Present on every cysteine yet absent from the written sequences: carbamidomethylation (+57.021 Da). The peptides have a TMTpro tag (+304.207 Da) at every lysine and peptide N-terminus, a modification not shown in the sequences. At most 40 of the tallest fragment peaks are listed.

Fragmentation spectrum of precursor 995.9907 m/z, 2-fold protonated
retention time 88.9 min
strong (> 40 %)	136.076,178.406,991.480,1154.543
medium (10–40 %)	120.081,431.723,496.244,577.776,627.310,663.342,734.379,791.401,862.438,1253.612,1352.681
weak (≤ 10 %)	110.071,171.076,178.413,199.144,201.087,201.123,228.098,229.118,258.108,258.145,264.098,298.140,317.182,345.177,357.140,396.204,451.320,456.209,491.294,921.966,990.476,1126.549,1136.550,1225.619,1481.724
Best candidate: WGDAGAEYVVESTGVF, confident
Modified residues: only the fixed ones; Monoisotopic mass: 1989.9645 Da; Precursor mass error: +1.2 ppm; Explained intensity: 65%; Cleavages seen: 10 of 15; From protein: Glyceraldehyde-3-phosphate dehydrogenase (GAPDH, P04406); Organism: Homo sapiens
Fragment assignments: 120.08 F immonium; 136.08 Y immonium; 199.14 int VV; 201.09 int AE; 201.12 int VE-CO; 229.12 int VE; 258.11 int GAE; 258.15 int TGV; 345.18 int STGV; 491.29 b1; 663.34 b3; 734.38 b4; 791.40 b5; 862.44 b6; 991.48 b7; 1126.55 a8; 1154.54 b8; 1225.62 a9; 1253.61 b9; 1352.68 b10; 1481.72 b11

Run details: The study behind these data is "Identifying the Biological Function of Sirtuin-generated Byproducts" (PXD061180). The biological source of the sample is Homo sapiens. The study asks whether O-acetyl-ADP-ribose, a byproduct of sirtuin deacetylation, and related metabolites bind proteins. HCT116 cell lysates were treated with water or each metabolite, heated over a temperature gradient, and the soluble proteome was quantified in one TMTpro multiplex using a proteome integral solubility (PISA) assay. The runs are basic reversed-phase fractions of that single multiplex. Experimental condition: strain: HCT116; material: cell lysate; extract: soluble fraction after 48-58 °C heat gradient; multiplexed treatments: water control, O-acetyl-ADP-ribose, ADP-ribose, nicotinamide, NAD, AMP (1 mM each). The digestion used trypsin. Recorded with HCD fragmentation (instrument: Orbitrap Fusion Lumos).